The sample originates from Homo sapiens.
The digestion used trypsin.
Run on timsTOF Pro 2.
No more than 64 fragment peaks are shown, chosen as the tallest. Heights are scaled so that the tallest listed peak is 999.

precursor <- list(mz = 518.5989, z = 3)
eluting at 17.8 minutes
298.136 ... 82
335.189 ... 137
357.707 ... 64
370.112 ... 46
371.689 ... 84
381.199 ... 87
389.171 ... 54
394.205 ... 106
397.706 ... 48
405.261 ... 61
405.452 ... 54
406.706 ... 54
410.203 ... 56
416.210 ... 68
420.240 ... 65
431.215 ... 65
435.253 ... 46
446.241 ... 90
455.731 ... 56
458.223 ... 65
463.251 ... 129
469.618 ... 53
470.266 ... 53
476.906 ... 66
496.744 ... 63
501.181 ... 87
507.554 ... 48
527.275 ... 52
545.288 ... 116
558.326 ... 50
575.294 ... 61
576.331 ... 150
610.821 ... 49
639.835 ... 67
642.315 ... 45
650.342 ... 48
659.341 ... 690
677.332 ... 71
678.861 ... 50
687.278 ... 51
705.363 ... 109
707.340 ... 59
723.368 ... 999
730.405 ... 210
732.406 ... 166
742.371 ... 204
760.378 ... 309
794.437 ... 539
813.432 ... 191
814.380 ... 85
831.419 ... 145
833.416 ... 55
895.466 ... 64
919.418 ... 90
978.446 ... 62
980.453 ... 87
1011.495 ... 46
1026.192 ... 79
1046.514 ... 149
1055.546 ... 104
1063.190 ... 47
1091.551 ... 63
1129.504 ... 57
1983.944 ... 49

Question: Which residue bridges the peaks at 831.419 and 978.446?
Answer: The spacing of 147.027 matches methionine (M) with oxidation, whose residue mass is 147.035.

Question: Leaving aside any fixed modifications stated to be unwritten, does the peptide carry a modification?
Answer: Yes. Reportable: oxidation on M9.

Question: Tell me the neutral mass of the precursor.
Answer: Result 1552.775 Da; calc: (m/z − 1.00728) × 3.

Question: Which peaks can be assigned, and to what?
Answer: 335.19 is y3 | 463.25 is y4 | 576.33 is y5 | 723.37 is y6 | 397.71 is y7++ | 895.47 is y8 | 545.29 is b5 | 659.34 is b6 | 760.38 is b7 | 831.42 is b8 | 416.21 is b8++ | 978.45 is b9 | 1091.55 is b10 | 558.33 is y5-H2O | 705.36 is y6-H2O | 730.41 is y7-CH4SO | 496.74 is y9-NH3++ | 527.28 is b5-H2O | 642.32 is b6-NH3 | 742.37 is b7-H2O | 371.69 is b7-H2O++ | 814.38 is b8-NH3

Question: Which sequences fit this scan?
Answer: KEVSTNTAM[Oxidation]IQTSK (confidence 99%)

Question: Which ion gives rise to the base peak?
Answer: The signal at m/z 723.368 is annotated y6: the last 6 residues (MIQTSK), charge 1+.

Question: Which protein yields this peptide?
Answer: Keratin, type I cytoskeletal 13 (KRT13, P13646), residues 305 to 318.